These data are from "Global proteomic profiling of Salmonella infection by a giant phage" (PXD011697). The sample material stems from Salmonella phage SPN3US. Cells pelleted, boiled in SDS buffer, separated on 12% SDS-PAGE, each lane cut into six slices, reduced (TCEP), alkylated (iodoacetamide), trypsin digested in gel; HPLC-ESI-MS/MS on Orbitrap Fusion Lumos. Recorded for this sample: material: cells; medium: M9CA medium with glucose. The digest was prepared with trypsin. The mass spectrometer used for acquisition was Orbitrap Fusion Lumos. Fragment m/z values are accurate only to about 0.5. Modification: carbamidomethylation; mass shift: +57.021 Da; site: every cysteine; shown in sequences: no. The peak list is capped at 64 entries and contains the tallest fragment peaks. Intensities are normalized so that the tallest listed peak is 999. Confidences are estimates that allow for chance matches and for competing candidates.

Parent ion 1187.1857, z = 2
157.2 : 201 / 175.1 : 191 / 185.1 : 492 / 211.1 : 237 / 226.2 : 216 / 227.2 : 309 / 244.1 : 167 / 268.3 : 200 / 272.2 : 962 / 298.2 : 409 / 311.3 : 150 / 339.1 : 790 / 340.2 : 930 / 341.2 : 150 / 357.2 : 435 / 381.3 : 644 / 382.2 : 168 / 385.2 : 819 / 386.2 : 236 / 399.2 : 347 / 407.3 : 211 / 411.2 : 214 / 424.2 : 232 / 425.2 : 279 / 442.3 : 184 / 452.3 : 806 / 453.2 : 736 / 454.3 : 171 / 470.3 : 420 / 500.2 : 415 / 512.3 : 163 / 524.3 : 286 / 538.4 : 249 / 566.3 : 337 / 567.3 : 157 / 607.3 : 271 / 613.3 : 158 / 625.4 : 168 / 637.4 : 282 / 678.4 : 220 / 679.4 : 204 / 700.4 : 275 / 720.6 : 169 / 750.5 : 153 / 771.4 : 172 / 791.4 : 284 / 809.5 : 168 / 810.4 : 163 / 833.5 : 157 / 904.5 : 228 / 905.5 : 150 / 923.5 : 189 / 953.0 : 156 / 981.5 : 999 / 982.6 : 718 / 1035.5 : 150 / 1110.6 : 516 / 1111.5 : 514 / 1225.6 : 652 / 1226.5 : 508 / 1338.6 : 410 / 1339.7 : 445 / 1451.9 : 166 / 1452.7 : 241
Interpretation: ALLTAPELLLLDEPLASLDIPR
Certainty: 99%
Other contenders: none
Monoisotopic mass: 2372.3567 Da | Error: +0.1 ppm | Bond coverage: 18 of 21 | Precursor neutral mass: 2372.357 Da
Peak identities: 157.2 = a2+ or y1-H2O+ | 175.1 = y1+ | 185.1 = b2+ | 272.2 = y2+ | 298.2 = b3+ | 381.3 = b4-H2O+ | 382.2 = b4-H2O+ isotope | 385.2 = y3+ | 386.2 = y3+ isotope | 399.2 = b4+ | 442.3 = a5+ | 452.3 = b5-H2O+ | 470.3 = b5+ | 500.2 = y4+ | 567.3 = b6+ | 613.3 = y5+ | 678.4 = b7-H2O+ | 700.4 = y6+ | 771.4 = y7+ | 791.4 = b8-H2O+ | 809.5 = b8+ | 904.5 = b9-H2O+ | 905.5 = b9-H2O+ isotope | 953.0 = y17++ | 981.5 = y9+ | 982.6 = y9+ isotope | 1035.5 = b10+ | 1110.6 = y10+ | 1225.6 = y11+ | 1226.5 = y11+ isotope | 1338.6 = y12+ | 1451.9 = y13+